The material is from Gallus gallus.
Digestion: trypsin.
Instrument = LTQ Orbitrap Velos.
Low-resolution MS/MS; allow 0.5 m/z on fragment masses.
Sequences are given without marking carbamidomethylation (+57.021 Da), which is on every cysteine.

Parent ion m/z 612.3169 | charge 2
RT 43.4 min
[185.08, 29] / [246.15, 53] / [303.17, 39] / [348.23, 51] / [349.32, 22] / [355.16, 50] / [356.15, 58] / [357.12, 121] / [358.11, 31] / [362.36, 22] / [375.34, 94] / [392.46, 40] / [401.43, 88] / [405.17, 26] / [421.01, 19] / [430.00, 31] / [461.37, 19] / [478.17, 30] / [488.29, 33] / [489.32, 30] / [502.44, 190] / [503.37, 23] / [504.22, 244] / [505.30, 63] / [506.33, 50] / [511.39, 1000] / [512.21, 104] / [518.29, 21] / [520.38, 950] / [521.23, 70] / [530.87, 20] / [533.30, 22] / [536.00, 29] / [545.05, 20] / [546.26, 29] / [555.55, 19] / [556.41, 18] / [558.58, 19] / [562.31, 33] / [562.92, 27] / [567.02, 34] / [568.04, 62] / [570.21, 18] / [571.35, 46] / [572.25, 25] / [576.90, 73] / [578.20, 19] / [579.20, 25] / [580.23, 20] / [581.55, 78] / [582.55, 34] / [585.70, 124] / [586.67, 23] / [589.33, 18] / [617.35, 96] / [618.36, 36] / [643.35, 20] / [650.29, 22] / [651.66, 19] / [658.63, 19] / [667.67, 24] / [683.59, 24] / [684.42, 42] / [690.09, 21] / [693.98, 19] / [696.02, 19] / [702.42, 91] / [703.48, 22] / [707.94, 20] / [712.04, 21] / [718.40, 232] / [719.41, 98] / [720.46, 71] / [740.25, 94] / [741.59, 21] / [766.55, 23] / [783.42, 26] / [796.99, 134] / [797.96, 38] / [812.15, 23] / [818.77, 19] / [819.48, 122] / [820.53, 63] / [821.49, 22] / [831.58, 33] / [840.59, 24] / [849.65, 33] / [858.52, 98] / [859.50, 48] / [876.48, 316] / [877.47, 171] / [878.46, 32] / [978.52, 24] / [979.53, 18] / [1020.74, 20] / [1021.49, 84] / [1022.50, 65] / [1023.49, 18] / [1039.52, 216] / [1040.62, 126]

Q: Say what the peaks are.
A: 185.08 b2, 246.15 y2, 348.23 b3, 357.12 y3-H2O, 375.34 y3, 401.43 y7-H2O²⁺, 405.17 b4, 488.29 b5-H2O, 504.22 y4, 505.30 y4 iso1, 506.33 b5, 511.39 y9-H2O²⁺, 520.38 y9²⁺, 589.33 b6-H2O, 617.35 y5, 618.36 y5 iso1, 702.42 b7-H2O, 703.48 b7-H2O iso1, 718.40 y6, 719.41 y6 iso1, 720.46 b7, 819.48 y7, 820.53 y7 iso1, 858.52 y8-H2O, 876.48 y8, 877.47 y8 iso1, 978.52 b9, 979.53 b9 iso1, 1021.49 y9-H2O, 1039.52 y9, 1040.62 y9 iso1

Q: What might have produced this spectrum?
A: ALYGTTLEEAR (almost certain, 99%)